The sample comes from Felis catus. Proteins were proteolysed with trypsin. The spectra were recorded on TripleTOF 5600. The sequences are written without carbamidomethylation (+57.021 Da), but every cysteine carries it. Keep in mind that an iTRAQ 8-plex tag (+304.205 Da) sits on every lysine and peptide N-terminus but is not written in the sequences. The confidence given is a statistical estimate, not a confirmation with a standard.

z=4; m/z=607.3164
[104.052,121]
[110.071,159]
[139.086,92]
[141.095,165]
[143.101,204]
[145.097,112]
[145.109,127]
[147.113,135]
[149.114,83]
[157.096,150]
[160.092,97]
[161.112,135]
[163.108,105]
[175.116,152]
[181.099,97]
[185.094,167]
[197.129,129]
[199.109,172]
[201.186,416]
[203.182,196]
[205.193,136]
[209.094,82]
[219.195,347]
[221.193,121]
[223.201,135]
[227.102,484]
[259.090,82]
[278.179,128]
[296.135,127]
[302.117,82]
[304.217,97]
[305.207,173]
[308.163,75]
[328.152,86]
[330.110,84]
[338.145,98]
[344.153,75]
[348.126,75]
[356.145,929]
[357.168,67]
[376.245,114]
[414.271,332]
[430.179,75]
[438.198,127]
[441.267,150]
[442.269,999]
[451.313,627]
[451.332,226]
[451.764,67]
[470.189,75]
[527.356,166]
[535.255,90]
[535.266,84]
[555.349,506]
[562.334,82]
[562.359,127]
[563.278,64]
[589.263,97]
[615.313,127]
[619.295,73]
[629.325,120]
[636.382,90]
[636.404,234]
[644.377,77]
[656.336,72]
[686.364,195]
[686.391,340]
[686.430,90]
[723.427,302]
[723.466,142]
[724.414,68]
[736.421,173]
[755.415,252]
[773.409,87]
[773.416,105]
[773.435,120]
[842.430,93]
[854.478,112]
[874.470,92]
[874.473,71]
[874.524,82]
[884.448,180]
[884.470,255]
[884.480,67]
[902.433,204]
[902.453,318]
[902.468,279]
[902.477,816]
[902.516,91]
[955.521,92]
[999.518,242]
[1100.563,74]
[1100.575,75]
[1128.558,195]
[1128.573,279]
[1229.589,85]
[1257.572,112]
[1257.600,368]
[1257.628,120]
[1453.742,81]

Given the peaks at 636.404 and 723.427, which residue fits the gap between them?
Spacing 87.023 -> serine (S), residue mass 87.032.

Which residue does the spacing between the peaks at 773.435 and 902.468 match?
gap=129.033; residue=glutamate (E); residue mass=129.043

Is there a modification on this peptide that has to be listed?
None.

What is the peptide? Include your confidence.
HIMSEPEEITTMSGQK (confidence 0.99)

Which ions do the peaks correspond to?
104.052: M immonium, 110.071: H immonium, 278.179: b2++, 356.145: int EPE, 414.271: a1, 442.269: b1, 451.313: y1, 527.356: a2, 555.349: b2, 562.359: y2-NH3, 636.404: y3, 686.391: b3, 723.427: y4, 755.415: b4-H2O, 773.435: b4, 854.478: y5, 874.473: a5, 884.470: b5-H2O, 902.468: b5, 955.521: y6, 999.518: b6, 1100.563: a7, 1128.573: b7, 1257.600: b8, 1453.742: b10-H2O

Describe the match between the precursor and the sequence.
With a calculated m/z of 607.3183, the error comes to -3.2 ppm.

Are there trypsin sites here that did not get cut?
No, none.